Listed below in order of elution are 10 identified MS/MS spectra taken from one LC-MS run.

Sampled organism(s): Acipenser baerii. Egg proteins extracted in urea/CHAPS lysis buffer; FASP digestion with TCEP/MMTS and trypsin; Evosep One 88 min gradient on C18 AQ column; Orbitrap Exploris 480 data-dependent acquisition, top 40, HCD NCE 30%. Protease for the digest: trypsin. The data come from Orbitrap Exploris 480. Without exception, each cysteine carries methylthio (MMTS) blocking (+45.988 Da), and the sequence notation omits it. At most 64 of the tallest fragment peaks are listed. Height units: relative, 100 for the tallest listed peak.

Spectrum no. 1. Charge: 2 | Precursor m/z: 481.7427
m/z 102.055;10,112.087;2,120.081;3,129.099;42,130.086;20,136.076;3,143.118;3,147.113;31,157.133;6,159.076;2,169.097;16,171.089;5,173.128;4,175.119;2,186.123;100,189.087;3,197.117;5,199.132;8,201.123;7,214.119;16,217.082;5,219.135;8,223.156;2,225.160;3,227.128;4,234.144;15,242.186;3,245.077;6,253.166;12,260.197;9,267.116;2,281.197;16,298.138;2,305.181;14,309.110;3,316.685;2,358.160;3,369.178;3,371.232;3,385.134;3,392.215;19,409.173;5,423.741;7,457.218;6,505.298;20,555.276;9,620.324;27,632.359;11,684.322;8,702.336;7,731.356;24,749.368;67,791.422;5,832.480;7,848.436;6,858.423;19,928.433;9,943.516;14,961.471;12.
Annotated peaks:
mz,ion
147.113,y1
234.144,y2
305.181,y3
392.215,y4
505.298,y5
620.324,y6
749.368,y7
848.436,y8
214.119,b2
130.086,y1-NH3
731.356,y7-H2O
186.123,a2
159.076,internal-SA
173.128,internal-LS-CO
201.123,internal-LS
217.082,internal-ED-CO
245.077,internal-ED
358.160,internal-EDL
102.055,imm E
Assignment: NVEDLSASK, firm, 99%
Protein: Vitellogenin (EOD39_12989, A0A662YPP2)
Location: 915-923

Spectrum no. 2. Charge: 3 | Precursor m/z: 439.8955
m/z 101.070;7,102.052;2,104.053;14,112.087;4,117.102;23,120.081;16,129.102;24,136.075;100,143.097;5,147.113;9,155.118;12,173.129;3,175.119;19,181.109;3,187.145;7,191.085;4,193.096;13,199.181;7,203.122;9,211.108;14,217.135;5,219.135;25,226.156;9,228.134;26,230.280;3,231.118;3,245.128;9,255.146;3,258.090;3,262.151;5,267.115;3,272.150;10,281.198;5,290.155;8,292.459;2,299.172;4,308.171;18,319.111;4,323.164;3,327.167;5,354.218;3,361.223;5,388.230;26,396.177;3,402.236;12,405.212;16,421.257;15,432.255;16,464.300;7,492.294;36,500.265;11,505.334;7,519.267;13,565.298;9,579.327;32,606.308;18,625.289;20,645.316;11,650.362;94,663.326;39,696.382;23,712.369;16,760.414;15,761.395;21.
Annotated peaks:
mz,ion
175.119,y1
388.230,y3
519.267,y4
606.308,y5
663.326,y6
308.171,b3
421.257,b4
492.294,b5
712.369,b7
645.316,y6-H2O
323.164,y6-H2O(2+)
181.109,a2
464.300,a5
405.212,internal-LAYG
104.053,imm M
112.087,imm R-NH3
136.075,imm Y
Assignment: HAVLAYGSMVNR, firm, 99%
Likely also present: VQAFAVSR/2 at m/z 439.25, with b2 228.134, y2 262.151, b3 299.172, y4 432.255, y5 579.327, y6 650.362

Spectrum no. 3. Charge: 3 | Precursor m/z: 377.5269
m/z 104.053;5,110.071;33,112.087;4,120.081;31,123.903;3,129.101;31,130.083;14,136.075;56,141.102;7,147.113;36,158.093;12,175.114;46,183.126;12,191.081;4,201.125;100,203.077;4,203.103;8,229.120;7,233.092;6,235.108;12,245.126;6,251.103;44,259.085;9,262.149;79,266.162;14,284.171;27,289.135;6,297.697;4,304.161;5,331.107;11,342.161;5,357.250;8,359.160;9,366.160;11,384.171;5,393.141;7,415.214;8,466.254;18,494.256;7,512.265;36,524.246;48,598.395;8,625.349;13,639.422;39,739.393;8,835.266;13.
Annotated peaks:
mz,ion
147.113,y1
284.171,y2
415.214,y3
512.265,y4
625.349,y5
739.393,y6
229.120,b2
129.101,y1-H2O
266.162,y2-H2O
494.256,y4-H2O
201.125,a2
366.160,internal-PMH
393.141,internal-DYN
104.053,imm M
110.071,imm H
136.075,imm Y
Assignment: LDYNLPMHK, firm, 99%

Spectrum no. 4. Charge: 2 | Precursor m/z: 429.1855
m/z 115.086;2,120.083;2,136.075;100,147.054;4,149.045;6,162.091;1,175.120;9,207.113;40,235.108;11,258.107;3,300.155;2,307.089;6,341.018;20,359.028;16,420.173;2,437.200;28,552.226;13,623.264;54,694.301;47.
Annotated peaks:
mz,ion
175.120,y1
437.200,y3
552.226,y4
623.264,y5
694.301,y6
235.108,b2
307.089,y2-NH3
207.113,a2
258.107,internal-AAD
300.155,internal-ADL
136.075,imm Y
Assignment: YAADLCR, firm, 99%
Protein: Pyruvate dehydrogenase E1 component subunit alpha (PDHA1, A0AAD8DF95)
Location: 277-283

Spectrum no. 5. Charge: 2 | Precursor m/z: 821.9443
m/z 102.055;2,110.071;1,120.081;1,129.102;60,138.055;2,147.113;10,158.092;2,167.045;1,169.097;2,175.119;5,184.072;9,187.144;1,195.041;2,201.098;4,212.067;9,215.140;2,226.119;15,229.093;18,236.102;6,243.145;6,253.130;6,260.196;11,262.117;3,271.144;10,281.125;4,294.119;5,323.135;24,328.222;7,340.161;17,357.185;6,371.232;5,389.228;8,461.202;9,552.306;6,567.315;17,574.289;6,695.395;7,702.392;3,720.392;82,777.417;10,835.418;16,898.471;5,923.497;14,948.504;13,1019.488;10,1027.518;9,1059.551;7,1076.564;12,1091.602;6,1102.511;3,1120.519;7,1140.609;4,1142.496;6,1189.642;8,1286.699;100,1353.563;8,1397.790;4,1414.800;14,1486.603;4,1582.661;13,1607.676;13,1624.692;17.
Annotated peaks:
mz,ion
147.113,y1
260.196,y2
552.306,y4
720.392,y6
835.418,y7
948.504,y8
1076.564,y9
1189.642,y10
1286.699,y11
1414.800,y12
229.093,b2
357.185,b3
567.315,b5
695.395,b6
923.497,b8
1091.602,b10
129.102,y1-H2O
371.232,y3-H2O
702.392,y6-H2O
1059.551,y9-NH3
1397.790,y12-NH3
212.067,b2-NH3
340.161,b3-NH3
201.098,a2
169.097,internal-PA
243.145,internal-NK
461.202,internal-PAYE
574.289,internal-PAYEL
102.055,imm E
Assignment: NNKPIQIDPAYELK, firm, 99%

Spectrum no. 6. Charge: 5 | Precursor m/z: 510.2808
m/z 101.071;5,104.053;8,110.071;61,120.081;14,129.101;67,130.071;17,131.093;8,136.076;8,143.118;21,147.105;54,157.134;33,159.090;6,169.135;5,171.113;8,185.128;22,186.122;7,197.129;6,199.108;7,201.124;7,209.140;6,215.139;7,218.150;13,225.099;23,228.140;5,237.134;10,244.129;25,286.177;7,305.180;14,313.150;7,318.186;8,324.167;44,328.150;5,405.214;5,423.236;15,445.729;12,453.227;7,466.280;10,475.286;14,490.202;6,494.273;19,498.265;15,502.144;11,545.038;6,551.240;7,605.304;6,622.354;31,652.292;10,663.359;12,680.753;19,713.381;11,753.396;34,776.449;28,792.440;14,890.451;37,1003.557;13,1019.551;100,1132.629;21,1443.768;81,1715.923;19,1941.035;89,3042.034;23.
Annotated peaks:
mz,ion
218.150,y2
305.180,y3
475.286,y5
622.354,y6
753.396,y7
890.451,y8
445.729,y8(2+)
1003.557,y9
1443.768,y13
1715.923,y16
1941.035,y18
185.128,b2
129.101,y1-H2O
201.124,y2-NH3
713.381,y13-H2O(2+)
157.134,a2
143.118,internal-AV-CO
169.135,internal-VP-CO
171.113,internal-AV
186.122,internal-GK
197.129,internal-VP
199.108,internal-PT
209.140,internal-HV-CO
225.099,internal-SH
237.134,internal-HV
313.150,internal-PQS
324.167,internal-VSH
328.150,internal-PTE
405.214,internal-FGIS
423.236,internal-VSHV
498.265,internal-PQSGK
101.071,imm Q
104.053,imm M
110.071,imm H
120.081,imm F
Assignment: LAVSHVPQSGKPTELLHMFGISAK, good, 90%

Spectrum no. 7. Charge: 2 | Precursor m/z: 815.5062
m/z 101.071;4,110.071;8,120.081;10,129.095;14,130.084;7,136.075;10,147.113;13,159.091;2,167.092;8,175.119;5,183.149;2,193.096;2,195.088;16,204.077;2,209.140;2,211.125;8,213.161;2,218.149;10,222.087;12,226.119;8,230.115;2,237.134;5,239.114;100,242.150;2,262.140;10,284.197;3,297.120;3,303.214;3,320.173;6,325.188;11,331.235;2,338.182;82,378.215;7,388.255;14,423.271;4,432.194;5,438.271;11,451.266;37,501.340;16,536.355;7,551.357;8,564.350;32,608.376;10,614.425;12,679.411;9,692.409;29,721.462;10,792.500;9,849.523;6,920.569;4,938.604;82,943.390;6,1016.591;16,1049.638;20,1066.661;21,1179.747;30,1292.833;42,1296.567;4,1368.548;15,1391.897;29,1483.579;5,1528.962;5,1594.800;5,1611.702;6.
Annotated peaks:
mz,ion
147.113,y1
218.149,y2
331.235,y3
388.255,y4
501.340,y5
614.425,y6
938.604,y9
1066.661,y10
1179.747,y11
1292.833,y12
1391.897,y13
1528.962,y14
239.114,b2
338.182,b3
451.266,b4
564.350,b5
692.409,b6
1016.591,b9
130.084,y1-NH3
1049.638,y10-NH3
320.173,b3-H2O
423.271,a4
536.355,a5
209.140,internal-HV-CO
213.161,internal-VL
226.119,internal-QP
237.134,internal-HV
242.150,internal-LQ
284.197,internal-ILG
325.188,internal-PQV
438.271,internal-PQVI
551.357,internal-PQVIL
608.376,internal-PQVILG
101.071,imm Q
110.071,imm H
Assignment: THVLLQPQVILGIAK, firm, 99%
Protein: Serum albumin 2-like (alb2, A0AAD8GI69)
Location: 170-184

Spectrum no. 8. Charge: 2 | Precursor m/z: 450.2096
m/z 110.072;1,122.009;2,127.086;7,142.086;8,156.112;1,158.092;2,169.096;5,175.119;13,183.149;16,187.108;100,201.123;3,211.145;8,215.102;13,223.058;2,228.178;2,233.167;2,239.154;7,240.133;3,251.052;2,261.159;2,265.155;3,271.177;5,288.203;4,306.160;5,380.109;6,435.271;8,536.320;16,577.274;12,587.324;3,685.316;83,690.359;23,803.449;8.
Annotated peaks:
mz,ion
175.119,y1
288.203,y2
435.271,y3
536.320,y4
685.316,y5
215.102,b2
158.092,y1-NH3
271.177,y2-NH3
187.108,a2
223.058,internal-CT-CO
233.167,internal-FL-CO
251.052,internal-CT
261.159,internal-FL
Assignment: DVCTFLR, firm, 99%

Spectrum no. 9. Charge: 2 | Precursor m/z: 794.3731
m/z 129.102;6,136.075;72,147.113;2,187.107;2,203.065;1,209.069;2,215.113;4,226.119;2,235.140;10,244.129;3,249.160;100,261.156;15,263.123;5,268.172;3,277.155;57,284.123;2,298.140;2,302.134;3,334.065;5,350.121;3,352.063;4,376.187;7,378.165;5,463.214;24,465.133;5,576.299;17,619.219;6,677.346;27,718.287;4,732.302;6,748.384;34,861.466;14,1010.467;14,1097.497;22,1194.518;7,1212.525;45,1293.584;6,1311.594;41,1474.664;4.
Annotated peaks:
mz,ion
147.113,y1
261.156,y2
463.214,y4
576.299,y5
677.346,y6
748.384,y7
861.466,y8
1010.467,y9
1097.497,y10
1212.525,y11
1311.594,y12
1474.664,y13
277.155,b2
129.102,y1-H2O
244.129,y2-NH3
1194.518,y11-H2O
1293.584,y12-H2O
249.160,a2
203.065,internal-DS
284.123,internal-VDS-H2O
302.134,internal-VDS
350.121,internal-SCI
352.063,internal-DSC
378.165,internal-YVD
136.075,imm Y
Assignment: LYVDSCIATLSDNK, firm, 99%

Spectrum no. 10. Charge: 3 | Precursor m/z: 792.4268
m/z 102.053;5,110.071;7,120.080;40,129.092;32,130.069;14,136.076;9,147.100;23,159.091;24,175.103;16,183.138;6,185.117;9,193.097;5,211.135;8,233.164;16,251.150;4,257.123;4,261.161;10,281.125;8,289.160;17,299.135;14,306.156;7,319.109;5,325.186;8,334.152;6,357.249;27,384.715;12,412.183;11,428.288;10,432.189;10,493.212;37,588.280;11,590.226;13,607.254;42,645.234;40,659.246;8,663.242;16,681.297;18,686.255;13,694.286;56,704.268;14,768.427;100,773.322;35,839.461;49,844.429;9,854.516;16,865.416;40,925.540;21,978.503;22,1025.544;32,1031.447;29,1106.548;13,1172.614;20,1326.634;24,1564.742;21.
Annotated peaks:
mz,ion
357.249,y3
428.288,y4
768.427,y7
384.715,y7(2+)
839.461,y8
1025.544,y9
1172.614,y10
844.429,b7
412.183,internal-APEN
120.080,imm F
159.091,imm W
Assignment: ETKKEDLVFIFWAPENAPLK, good, 90%
Protein: Atlastin-3 (EOD39_18645, A0A444V069)
Location: 399-418